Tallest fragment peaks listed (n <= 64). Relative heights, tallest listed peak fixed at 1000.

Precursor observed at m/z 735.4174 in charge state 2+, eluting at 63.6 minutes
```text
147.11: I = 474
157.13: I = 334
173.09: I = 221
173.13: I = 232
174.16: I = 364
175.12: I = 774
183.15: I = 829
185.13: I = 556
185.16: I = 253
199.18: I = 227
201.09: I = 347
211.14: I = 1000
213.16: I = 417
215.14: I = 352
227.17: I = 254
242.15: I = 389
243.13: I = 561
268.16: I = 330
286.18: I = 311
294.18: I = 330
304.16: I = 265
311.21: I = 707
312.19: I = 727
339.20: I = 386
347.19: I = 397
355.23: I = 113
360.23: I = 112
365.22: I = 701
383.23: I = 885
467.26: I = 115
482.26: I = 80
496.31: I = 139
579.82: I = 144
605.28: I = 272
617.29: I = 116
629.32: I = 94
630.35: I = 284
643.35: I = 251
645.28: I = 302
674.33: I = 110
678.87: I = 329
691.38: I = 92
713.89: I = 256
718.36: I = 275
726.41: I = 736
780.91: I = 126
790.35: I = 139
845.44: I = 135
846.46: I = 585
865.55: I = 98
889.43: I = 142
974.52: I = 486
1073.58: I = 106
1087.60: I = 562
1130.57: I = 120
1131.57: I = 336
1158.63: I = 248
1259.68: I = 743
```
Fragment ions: 147.11 y1 | 347.19 y3 | 605.28 y5 | 718.36 y6 | 846.46 y7 | 974.52 y8 | 1087.60 y9 | 1158.63 y10 | 579.82 y10 2+ | 1259.68 y11 | 630.35 y11 2+ | 211.14 b2 | 312.19 b3 | 383.23 b4 | 496.31 b5 | 865.55 b8 | 294.18 b3-H2O | 365.22 b4-H2O | 183.15 a2 | 355.23 a4 | 726.41 prec-H2O 2+ | 157.13 internal AL-CO | 173.09 internal AT | 185.13 internal AL | 201.09 internal EA | 215.14 internal LE-CO | 242.15 internal LQ | 243.13 internal LE | 268.16 internal TAL-H2O | 286.18 internal TAL
Possible peptides:
* [+26.0157]-LATALQKLEEAEK	medium

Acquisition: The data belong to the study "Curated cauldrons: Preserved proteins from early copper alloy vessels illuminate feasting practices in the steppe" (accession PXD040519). Sampled organism(s): Ovis aries. Proteins were cut into peptides with trypsin. Mass spectrometer used: Q Exactive.